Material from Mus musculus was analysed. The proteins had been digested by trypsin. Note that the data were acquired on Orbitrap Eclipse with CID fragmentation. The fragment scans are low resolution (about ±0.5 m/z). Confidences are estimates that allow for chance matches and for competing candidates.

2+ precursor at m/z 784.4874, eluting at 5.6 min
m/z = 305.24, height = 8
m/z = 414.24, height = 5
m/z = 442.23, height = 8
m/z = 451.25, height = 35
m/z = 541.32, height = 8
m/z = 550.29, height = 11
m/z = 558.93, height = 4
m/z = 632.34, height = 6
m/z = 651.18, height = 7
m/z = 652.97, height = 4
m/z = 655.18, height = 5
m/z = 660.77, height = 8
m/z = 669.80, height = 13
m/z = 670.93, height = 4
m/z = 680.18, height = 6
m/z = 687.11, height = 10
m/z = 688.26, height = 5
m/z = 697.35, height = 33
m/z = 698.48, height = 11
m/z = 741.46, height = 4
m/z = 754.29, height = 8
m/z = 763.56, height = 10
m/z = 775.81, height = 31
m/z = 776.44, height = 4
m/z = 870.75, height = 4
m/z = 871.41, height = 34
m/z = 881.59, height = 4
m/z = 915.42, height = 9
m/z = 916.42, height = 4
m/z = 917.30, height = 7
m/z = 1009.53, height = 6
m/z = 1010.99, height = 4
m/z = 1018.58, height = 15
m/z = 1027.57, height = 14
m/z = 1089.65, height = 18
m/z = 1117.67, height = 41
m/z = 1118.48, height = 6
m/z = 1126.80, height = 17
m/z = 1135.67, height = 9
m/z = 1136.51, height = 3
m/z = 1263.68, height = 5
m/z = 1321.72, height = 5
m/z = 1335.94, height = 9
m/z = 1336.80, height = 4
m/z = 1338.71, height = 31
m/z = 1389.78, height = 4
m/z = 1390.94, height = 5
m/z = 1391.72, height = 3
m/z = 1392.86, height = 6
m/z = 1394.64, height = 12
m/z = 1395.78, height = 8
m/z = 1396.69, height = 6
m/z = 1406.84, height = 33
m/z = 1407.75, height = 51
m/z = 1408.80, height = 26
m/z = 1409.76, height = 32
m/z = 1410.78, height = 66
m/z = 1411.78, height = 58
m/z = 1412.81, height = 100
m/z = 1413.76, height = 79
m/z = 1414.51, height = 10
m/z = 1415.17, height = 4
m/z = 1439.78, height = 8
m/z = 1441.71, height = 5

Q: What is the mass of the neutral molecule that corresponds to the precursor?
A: Mass (neutral) 1566.960 Da, computed as (m/z − 1.00728) × 2.

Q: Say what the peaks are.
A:
| m/z | ion |
|---|---|
| 451.25 | y1 |
| 550.29 | y2 |
| 687.11 | y3 |
| 871.41 | y5 |
| 1027.57 | y6 |
| 1126.80 | y7 |
| 442.23 | b1 |
| 541.32 | b2 |
| 697.35 | b3 |
| 881.59 | b5 |
| 1018.58 | b6 |
| 1117.67 | b7 |
| 1009.53 | y6-H2O |
| 680.18 | b3-NH3 |
| 776.44 | b4-H2O |
| 414.24 | a1 |
| 1089.65 | a7 |
| 775.81 | prec-H2O++ |
| 688.26 | y3 isotope |
| 698.48 | b3 isotope |
| 1118.48 | b7 isotope |

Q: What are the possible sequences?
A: (tmtpro)-HVRPSHVK(tmtpro), probability 99%

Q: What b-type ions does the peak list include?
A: b1, b2, b3, b5, b6 and b7.

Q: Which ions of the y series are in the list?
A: y1, y2, y3, y5, y6 and y7.

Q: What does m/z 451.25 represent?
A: m/z 451.25 = y1; the last residue (K), charge 1+.

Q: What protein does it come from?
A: Pyrethroid hydrolase Ces2a (Ces2a, Q8QZR3), residues 446 to 453.